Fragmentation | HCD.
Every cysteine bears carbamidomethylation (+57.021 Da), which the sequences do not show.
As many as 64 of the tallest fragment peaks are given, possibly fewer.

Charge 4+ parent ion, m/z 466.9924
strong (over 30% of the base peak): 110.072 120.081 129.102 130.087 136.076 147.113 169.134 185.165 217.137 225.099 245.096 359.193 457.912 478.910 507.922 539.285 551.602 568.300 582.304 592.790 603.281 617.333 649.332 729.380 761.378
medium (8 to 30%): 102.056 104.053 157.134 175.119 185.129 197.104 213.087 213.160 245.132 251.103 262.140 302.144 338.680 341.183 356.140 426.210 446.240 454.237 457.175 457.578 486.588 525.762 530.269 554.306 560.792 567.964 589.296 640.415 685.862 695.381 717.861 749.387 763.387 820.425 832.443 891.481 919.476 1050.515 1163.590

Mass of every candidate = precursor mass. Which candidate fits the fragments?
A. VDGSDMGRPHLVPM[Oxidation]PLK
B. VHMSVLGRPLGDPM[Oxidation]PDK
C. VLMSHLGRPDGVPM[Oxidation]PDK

C: VLMSHLGRPDGVPM[Oxidation]PDK. Matched b and y ions: 2 for A, 7 for B and 16 for C.

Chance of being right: 99%
Assigned peaks: 104.05 [imm M] | 110.07 [imm H] | 129.10 [y1-H2O] | 130.09 [y1-NH3] | 147.11 [y1] | 185.17 [a2] | 197.10 [SH-CO internal] | 213.09 [PD internal] | 213.16 [b2] | 217.14 [LM-CO internal] | 225.10 [SH internal] | 245.10 [PM[Oxidation] internal] | 245.13 [LM internal] | 262.14 [y2] | 302.14 [y5²⁺] | 341.18 [y3-H2O] | 356.14 [MSH internal] | 359.19 [y3] | 426.21 [GRPD internal] | 457.18 [PM[Oxidation]PD internal] | 478.91 [y13³⁺] | 507.92 [y14³⁺] | 539.29 [y5-CH4SO] | 551.60 [y15³⁺] | 560.79 [y11-CH4SO²⁺] | 582.30 [b11²⁺] | 589.30 [y16³⁺] | 592.79 [y11²⁺] | 603.28 [y5] | 617.33 [y12-CH4SO²⁺] | 649.33 [y12²⁺] | 685.86 [y13-CH4SO²⁺] | 717.86 [y13²⁺] | 729.38 [y14-CH4SO²⁺] | 761.38 [y14²⁺] | 1163.59 [b11]